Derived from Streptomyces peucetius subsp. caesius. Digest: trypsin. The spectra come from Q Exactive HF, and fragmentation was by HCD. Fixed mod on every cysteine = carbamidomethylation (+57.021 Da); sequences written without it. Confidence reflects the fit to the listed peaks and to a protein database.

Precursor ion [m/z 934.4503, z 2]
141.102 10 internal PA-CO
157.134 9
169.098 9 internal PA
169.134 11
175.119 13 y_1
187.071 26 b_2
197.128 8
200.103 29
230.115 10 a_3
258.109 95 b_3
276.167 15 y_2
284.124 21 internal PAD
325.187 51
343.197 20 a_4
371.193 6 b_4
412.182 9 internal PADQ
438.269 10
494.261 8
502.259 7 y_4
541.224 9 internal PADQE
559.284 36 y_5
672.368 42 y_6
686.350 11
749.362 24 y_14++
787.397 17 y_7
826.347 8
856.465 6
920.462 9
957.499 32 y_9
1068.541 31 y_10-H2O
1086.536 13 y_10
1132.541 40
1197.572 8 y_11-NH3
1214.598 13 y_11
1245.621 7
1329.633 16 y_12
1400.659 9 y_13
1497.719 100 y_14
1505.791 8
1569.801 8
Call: ADAIPADQEGLDIGPETR
Certainty: good, 90%
Modified residues: none
Chemical formula: C78H126N22O31
Monoisotopic mass: 1866.8959 Da
Matched intensity: 73%
Cleavages seen: 14 of 17
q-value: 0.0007
Source protein: Phosphoglycerate kinase (pgk, A0ABY6I3F0)
Location: 293-310
Species: Streptomyces peucetius
Precursor neutral mass: 1866.886 Da
Cleavage: one end was not made by the enzyme
Order taken from the database: A1-D2, G10-L11, P15-E16